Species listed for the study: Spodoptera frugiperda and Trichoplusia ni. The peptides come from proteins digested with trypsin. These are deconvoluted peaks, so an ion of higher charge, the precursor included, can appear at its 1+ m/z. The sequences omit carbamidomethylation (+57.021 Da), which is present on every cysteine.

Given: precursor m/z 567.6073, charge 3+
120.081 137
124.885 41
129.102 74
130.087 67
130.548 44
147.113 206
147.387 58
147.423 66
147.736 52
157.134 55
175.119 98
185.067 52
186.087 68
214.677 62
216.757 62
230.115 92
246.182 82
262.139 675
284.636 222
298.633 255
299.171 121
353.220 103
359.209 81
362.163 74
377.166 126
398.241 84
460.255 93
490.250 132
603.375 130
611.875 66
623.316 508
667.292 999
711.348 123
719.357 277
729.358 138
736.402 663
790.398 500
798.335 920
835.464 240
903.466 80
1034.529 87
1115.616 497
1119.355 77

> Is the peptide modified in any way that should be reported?
Yes. Modification entry: deamidation on N13.

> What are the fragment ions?
147.113 -> y1, 262.139 -> y2, 377.166 -> y3, 490.250 -> y4, 719.357 -> y6, 790.398 -> y7, 903.466 -> y8, 1034.529 -> y9, 362.163 -> b3, 298.633 -> b5 2+, 667.292 -> b6, 798.335 -> b7, 129.102 -> y1-H2O, 130.087 -> y1-NH3, 711.348 -> b13-H2O 2+, 230.115 -> internal TQ, 120.081 -> immonium F

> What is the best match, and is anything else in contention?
{"HSHSFAMLATQLN[Deamidated]DK": "very high, 99%"}

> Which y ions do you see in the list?
y1, y2, y3, y4, y6, y7, y8 and y9.

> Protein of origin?
Replication protein A subunit (SFRICE_006183, A0A2H1WY01, Spodoptera frugiperda), residues 50 to 64; number of other genes with the same peptide: 1.

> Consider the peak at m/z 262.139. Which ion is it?
At m/z 262.139: y2, corresponding to the last 2 residues (DK), charge 1+.

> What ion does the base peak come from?
The signal at m/z 667.292 is annotated b6: the first 6 residues (HSHSFA), charge 1+.